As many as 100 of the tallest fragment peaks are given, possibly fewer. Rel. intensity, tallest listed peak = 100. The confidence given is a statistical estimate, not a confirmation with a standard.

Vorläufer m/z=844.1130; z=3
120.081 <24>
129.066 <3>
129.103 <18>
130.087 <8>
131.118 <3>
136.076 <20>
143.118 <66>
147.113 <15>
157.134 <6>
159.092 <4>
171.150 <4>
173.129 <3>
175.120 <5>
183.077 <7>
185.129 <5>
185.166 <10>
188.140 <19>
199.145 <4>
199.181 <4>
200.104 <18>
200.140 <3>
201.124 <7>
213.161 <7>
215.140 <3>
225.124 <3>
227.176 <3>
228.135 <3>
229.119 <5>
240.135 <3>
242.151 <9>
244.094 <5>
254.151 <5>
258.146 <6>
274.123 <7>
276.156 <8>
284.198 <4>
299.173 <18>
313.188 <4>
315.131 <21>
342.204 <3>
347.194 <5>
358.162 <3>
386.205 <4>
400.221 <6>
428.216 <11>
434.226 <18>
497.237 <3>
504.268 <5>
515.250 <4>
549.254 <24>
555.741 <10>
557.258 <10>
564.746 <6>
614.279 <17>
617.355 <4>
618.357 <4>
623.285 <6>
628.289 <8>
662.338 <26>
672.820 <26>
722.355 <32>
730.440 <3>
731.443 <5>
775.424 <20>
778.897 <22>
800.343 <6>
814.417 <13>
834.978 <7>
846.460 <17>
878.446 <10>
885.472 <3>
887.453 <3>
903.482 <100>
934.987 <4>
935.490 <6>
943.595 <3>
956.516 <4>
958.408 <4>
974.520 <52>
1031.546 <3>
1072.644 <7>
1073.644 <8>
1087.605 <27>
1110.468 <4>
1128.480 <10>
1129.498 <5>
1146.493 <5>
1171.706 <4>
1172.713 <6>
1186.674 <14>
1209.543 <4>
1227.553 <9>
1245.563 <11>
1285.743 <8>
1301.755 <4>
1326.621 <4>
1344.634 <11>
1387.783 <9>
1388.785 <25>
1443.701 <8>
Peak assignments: y1+ = 147.113 | y2+ = 276.156 | y3+ = 347.194 | y4+ = 434.226 | y5+ = 549.254 | y6+ = 662.338 | y7+ = 775.424 | y8+ = 846.460 | y9+ = 903.482 | y10+ = 974.520 | y11+ = 1087.605 | y12+ = 1186.674 | y13+ = 1285.743 | b2+ = 200.104 | b3+ = 315.131 | b4+ = 428.216 | b5+ = 557.258 | b8+ = 800.343 | b10+ = 958.408 | b12+ = 1146.493 | b13+ = 1245.563 | b14+ = 1344.634 | b15+ = 1443.701 | y1-H2O+ = 129.103 | y1-NH3+ = 130.087 | y2-H2O+ = 258.146 | y9-H2O+ = 885.472 | y10-H2O+ = 956.516 | b2-NH3+ = 183.077 | b12-H2O+ = 1128.480 | b13-H2O+ = 1227.553 | b14-H2O+ = 1326.621 | a4+ = 400.221 | int(AG) = 129.066 | int(IA-CO) = 157.134 | int(VV-CO) = 171.150 | int(IA) = 185.129 | int(VI-CO) = 185.166 | int(VV) = 199.145 | int(LL-CO) = 199.181 | int(DI-CO) = 201.124 | int(VI) = 213.161 | int(LL) = 227.176 | int(DI) = 229.119 | int(IAG) = 242.151 | int(QD) = 244.094 | int(VIA) = 284.198 | int(IAGA) = 313.188 | int(LLD) = 342.204 | int(DIE) = 358.162
Sequence: AQDIEAGDGTTSVVVIAGALLDSAEK
Confidence: almost certain
Not ruled out: n/a
PTMs: none
Formula: C107H180N28O42
Intensity explained: 56%
Cleavages seen: 20 of 25
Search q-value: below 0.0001
From protein: T-complex protein 1 subunit delta (692795, Q2F6C4)
Residues: 90-115
Measured neutral mass: 2529.317 Da
Order taken from the database: A1-Q2, A6-D8, G9-T10, T11-S12

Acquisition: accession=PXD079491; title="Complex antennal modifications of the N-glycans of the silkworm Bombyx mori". Organism: Bombyx mori. Silkworm proteins, HILIC-enriched and trypsin-digested in solution (or gel bands in-gel digested), run on an Ultimate 3000 nano-HPLC with PepMap precolumn and a Q Exactive HF by LC-MS/MS. Sample details: extract: HILIC glycopeptide enrichment, trypsin in-solution digest. Digestion enzyme: trypsin. Fragmentation: HCD; instrument: Q Exactive HF.